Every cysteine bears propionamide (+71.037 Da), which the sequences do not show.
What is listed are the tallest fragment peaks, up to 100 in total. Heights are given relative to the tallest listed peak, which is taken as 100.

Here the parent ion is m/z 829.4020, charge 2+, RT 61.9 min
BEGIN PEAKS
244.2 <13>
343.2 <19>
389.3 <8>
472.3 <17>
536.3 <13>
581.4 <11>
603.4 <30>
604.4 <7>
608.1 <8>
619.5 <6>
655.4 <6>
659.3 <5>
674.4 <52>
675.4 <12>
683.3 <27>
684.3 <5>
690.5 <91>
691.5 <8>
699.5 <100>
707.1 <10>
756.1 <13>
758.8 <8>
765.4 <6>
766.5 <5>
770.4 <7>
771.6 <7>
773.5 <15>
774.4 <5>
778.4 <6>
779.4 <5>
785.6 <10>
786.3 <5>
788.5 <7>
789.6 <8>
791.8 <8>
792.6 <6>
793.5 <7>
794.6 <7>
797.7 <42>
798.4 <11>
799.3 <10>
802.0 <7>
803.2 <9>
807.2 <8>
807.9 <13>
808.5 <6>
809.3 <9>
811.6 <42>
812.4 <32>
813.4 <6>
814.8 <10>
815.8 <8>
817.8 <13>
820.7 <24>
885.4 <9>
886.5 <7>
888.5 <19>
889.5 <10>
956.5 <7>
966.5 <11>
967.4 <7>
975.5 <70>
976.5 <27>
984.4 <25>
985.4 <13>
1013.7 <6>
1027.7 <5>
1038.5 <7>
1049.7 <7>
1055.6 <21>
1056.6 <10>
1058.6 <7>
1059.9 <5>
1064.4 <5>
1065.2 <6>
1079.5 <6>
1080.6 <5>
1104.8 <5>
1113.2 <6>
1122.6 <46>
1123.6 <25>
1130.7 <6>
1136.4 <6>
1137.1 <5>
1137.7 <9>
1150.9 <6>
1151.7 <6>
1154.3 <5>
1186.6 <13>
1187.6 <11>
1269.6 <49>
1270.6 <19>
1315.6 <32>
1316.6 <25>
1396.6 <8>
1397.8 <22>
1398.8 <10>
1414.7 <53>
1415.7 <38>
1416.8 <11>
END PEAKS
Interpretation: FIQM(ox)FSDVAMEVPK
Certainty: almost certain, 99%
Modified residues: oxidation on M4 | Calculated mass: 1656.7892 Da | Intensity explained: 68% | Bond coverage: 12 of 13 | Measured neutral mass: 1656.789 Da | Order not fixed by the main ion series: P13-K14
Peaks accounted for: 244.2: y2; 343.2: y3; 389.3: b3; 472.3: y4; 536.3: b4; 603.4: y5; 604.4: y5 isotope; 655.4: a5; 674.4: y6; 675.4: y6 isotope; 683.3: b5; 684.3: b5 isotope; 690.5: y12-H2O 2+; 699.5: y12 2+; 756.1: y13 2+; 770.4: b6; 773.5: y7; 774.4: y7 isotope; 820.7: parent-H2O 2+; 885.4: b7; 888.5: y8; 889.5: y8 isotope; 956.5: a8; 966.5: b8-H2O; 975.5: y9; 976.5: y9 isotope; 984.4: b8; 985.4: b8 isotope; 1038.5: b9-NH3; 1055.6: b9; 1056.6: b9 isotope; 1122.6: y10; 1123.6: y10 isotope; 1186.6: b10; 1187.6: b10 isotope; 1269.6: y11; 1270.6: y11 isotope; 1315.6: b11; 1316.6: b11 isotope; 1396.6: b12-H2O; 1397.8: y12; 1398.8: y12 isotope; 1414.7: b12; 1415.7: b12 isotope

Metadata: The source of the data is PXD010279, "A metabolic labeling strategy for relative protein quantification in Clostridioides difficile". Organism(s): Clostridioides difficile 630. The sample: strain: 630Δerm; material: cells; extract: cytosolic protein fraction; medium: brain heart infusion (BHI) complex medium; time: late exponential phase; internal standard: 15N-labelled cells grown on 15N-CDCM. Digestion of the proteins employed trypsin. Measured on LTQ Orbitrap Velos (CID). Fragment tolerance: 0.5 m/z.